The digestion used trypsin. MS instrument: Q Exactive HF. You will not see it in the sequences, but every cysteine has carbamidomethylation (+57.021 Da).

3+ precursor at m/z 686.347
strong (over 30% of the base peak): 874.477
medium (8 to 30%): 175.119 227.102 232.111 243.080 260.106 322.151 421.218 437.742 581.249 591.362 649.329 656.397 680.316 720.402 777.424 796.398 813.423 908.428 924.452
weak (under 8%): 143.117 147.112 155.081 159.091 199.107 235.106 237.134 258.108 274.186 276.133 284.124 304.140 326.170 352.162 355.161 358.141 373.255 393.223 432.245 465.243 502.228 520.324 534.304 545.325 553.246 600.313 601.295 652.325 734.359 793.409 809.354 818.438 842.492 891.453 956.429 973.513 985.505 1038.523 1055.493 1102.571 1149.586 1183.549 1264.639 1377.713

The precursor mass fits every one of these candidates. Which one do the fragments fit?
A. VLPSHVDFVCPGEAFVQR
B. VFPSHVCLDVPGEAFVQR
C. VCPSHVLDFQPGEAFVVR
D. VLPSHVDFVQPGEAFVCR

C

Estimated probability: 99%
Identified fragments:
m/z 155.081: int(PG)
m/z 175.119: y(1)
m/z 232.111: a(2)
m/z 237.134: int(HV)
m/z 258.108: int(GEA)
m/z 260.106: b(2)
m/z 274.186: y(2)
m/z 276.133: int(FQ)
m/z 284.124: int(PGE)
m/z 304.140: int(PSH-H2O)
m/z 322.151: int(PSH)
m/z 355.161: int(PGEA)
m/z 373.255: y(3)
m/z 421.218: int(PSHV)
m/z 437.742: y(8)^2
m/z 465.243: int(HVLD)
m/z 502.228: int(PGEAF)
m/z 520.324: y(4)
m/z 534.304: int(PSHVL)
m/z 581.249: b(5)
m/z 591.362: y(5)
m/z 601.295: int(PGEAFV)
m/z 649.329: int(PSHVLD)
m/z 652.325: a(6)
m/z 680.316: b(6)
m/z 720.402: y(6)
m/z 777.424: y(7)
m/z 793.409: b(7)
m/z 874.477: y(8)
m/z 908.428: b(8)
m/z 985.505: y(9)-NH3
m/z 1055.493: b(9)
m/z 1183.549: b(10)
m/z 1264.639: y(11)
m/z 1377.713: y(12)